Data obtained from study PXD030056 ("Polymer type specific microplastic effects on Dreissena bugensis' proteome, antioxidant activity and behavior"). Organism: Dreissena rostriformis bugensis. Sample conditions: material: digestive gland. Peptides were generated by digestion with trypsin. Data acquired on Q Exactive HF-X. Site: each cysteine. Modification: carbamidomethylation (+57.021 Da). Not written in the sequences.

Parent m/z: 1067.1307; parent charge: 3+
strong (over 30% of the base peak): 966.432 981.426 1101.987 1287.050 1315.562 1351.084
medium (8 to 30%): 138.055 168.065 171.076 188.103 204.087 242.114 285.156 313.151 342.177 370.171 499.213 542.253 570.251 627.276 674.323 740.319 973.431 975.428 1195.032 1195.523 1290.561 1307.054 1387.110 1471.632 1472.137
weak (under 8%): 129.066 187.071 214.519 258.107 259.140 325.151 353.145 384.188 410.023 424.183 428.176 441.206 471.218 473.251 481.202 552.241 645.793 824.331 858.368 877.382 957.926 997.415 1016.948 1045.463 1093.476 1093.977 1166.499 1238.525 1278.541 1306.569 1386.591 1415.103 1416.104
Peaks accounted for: 473.251 is y4 | 674.323 is y7 | 973.431 is y10 | 1290.561 is y13 | 645.793 is y13^2+ | 966.432 is y19^2+ | 1016.948 is y20^2+ | 1045.463 is y21^2+ | 1101.987 is y22^2+ | 1166.499 is y23^2+ | 1195.032 is y24^2+ | 1238.525 is y25^2+ | 1287.050 is y26^2+ | 1315.562 is y27^2+ | 1351.084 is y28^2+ | 1386.591 is y29^2+ | 1415.103 is y30^2+ | 1471.632 is y31^2+ | 981.426 is y31^3+ | 129.066 is b2 | 258.107 is b3 | 428.176 is b5 | 499.213 is b6 | 570.251 is b7 | 627.276 is b8 | 997.415 is b12 | 957.926 is y19-NH3^2+ | 1093.476 is y22-NH3^2+ | 1278.541 is y26-NH3^2+ | 1306.569 is y27-H2O^2+ | 1307.054 is y27-NH3^2+ | 353.145 is b4-H2O | 481.202 is b6-H2O | 552.241 is b7-H2O | 471.218 is a6 | 542.253 is a7 | 171.076 is internal-P(+15.99)G | 187.071 is internal-GE | 242.114 is internal-P(+15.99)GA | 313.151 is internal-P(+15.99)GAA | 370.171 is internal-P(+15.99)GAAG | 1093.977 is y22-NH3^2+ 13C | 1195.523 is y24^2+ 13C | 1472.137 is y31^2+ 13C
Best match: AGEP(+15.99)GAAGPSGEP(+15.99)GTP(+15.99)GERGEP(+15.99)GFP(+15.99)GEGGSP(+15.99)GQR (75%); or another sequence or form (25%)
Observed mass: 3198.370 Da